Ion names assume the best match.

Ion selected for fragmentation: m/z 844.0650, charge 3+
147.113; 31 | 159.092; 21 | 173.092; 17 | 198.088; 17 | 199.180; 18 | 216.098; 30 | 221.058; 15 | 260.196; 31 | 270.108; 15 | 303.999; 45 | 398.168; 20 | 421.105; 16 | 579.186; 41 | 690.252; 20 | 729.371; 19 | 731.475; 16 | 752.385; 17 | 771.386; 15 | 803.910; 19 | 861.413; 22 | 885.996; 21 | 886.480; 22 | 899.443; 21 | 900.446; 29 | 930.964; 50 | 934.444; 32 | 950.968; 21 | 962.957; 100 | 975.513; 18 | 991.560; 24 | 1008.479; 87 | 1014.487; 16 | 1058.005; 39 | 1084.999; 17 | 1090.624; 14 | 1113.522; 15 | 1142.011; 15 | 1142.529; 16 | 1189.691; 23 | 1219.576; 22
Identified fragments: 1008.479 (y16++), 1058.005 (y17++), 260.196 (y2), 147.113 (y1), 900.446 (y14++), 950.968 (y15++), 398.168 (b4-H2O), 173.092 (a2), 270.108 (b3-H2O), 1113.522 (y18-NH3++)
Proposed peptide: EASQVDTIC[Carbamidomethyl]EC[Carbamidomethyl]LLEHEEQVLK
Certainty: very likely, 90%
PTMs: carbamidomethylation on C9 and carbamidomethylation on C11
Formula: C105H172N28O40S2
Theoretical neutral mass: 2529.1727 Da
Cleavages seen: 6 of 20
Taxon: Bos taurus
Measured neutral mass: 2529.173 Da
Residues the ladder does not order: E1-Q4, I8-V19

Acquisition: The biological material was derived from Bos taurus. Conditions of this sample: material: hypothalamic arcuate nucleus. The proteins had been digested by trypsin. For these measurements the instrument was Q Exactive HF and fragmentation was done by HCD.